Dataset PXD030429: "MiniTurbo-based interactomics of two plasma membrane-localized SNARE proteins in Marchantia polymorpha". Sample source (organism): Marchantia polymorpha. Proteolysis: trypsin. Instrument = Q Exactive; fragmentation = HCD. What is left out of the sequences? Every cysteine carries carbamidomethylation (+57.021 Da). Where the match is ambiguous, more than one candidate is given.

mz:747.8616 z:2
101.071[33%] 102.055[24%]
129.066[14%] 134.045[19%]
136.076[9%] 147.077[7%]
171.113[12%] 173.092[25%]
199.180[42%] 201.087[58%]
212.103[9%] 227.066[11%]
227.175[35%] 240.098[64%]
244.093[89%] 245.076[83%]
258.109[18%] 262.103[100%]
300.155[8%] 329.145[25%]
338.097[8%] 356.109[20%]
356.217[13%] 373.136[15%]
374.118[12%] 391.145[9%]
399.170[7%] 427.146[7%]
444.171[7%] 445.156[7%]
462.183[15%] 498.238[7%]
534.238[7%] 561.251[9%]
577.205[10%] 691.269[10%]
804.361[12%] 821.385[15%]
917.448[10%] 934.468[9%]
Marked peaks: immonium Q 101.071, immonium E 102.055, y1 134.045, immonium Y 136.076, int. VA 171.113, int. AE-28 173.092, a2 199.180, int. AE 201.087, b2 227.175, int. EQ-18 240.098, y2-18 244.093, y2-17 245.076, int. EQ 258.109, y2 262.103, int. VAE 300.155, int. AEQ 329.145, b3 356.217, y3-18 373.136, y3-17 374.118, y3 391.145, y4-18 444.171, y4-17 445.156, y4 462.183, y5 561.251, b7-17 804.361, b7 821.385, b8-17 917.448, b8 934.468
Putative IDs:
  LLEYGNMLVAEQD (very high, 99%)
Chemical formula: C65H103N15O23S
Theoretical neutral mass: 1493.7072 Da
Precursor error: +1.0 ppm
Matched intensity: 87%
Precursor neutral mass: 1493.709 Da
Termini: one end was not made by the enzyme
Residues the ladder does not order: Y4-M7